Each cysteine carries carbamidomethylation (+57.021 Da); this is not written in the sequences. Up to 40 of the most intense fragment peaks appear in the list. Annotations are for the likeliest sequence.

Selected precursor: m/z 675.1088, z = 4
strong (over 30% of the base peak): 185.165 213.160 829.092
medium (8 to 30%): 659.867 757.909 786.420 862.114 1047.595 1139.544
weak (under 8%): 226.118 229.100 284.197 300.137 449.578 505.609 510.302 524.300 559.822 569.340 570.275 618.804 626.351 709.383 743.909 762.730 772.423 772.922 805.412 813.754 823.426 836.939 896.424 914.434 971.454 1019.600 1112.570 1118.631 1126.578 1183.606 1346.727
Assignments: 185.165 -> a2, 213.160 -> b2, 226.118 -> int. GPA, 229.100 -> int. PM, 284.197 -> b3, 300.137 -> int. APM, 449.578 -> y13+++, 505.609 -> y15+++, 524.300 -> y10++, 559.822 -> y11++, 569.340 -> b5, 626.351 -> y6, 709.383 -> y14++, 757.909 -> y15++, 786.420 -> y16++, 805.412 -> y24+++, 829.092 -> y25+++, 836.939 -> y17++, 862.114 -> y26+++, 1047.595 -> y10, 1118.631 -> y11, 1126.578 -> b11, 1183.606 -> b12, 1346.727 -> y13
Suggested sequence: IVAERPGTNSTGPAPMAPPRAPGPLS[+27.9949]K, probability 35%

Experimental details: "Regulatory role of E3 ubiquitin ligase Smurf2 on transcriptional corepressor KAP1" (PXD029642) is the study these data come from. The specimen is from Homo sapiens. The sample: strain: HEK293T; material: cells; genotype: FLAG-KAP1 overexpression. Peptides were generated by digestion with trypsin. Fragmentation by HCD; spectra measured on Q Exactive.